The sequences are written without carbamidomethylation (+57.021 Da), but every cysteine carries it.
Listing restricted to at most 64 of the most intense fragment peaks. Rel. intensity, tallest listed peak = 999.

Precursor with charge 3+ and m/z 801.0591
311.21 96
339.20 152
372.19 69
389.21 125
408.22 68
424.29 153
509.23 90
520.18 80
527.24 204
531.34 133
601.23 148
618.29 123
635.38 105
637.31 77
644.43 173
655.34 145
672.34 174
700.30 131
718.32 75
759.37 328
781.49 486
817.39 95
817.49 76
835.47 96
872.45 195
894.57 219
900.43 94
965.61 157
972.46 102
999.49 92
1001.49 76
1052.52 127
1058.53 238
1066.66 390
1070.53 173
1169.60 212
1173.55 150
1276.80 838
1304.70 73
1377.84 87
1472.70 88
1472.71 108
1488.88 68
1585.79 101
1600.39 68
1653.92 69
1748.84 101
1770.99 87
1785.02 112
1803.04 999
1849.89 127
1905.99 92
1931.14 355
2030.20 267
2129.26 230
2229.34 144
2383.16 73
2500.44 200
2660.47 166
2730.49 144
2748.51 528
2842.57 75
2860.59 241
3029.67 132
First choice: QFLYTYIAEVDGEISSSHVSR 0.99
Molecular formula: C107H161N27O36 | Monoisotopic mass: 2400.1598 Da | Mass error: -1.8 ppm | Intensity explained: 17% | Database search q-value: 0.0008 | Protein match: Ropporin-1 (Ropn1, Q9ESG2) | Organism: Mus musculus | Measured neutral mass: 2400.155 Da | Cleavage: one end was not made by the enzyme
Peak assignments: {"y(7)": 759.37, "y(10)": 1058.53, "y(8)": 872.45, "y(6)": 672.34, "b(19)^2": 1070.53, "y(11)": 1173.55, "y(17)": 1849.89, "b(3)": 389.21, "y(15)": 1585.79, "y(16)": 1748.84, "y(14)": 1472.70, "y(9)": 1001.49, "b(3)-NH3": 372.19}

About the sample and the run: Source species: Mus musculus. Enzyme used for proteolysis: trypsin. Mass spectrometer used: timsTOF Pro. Fragments with a clear isotope pattern were recalculated as singly charged ions.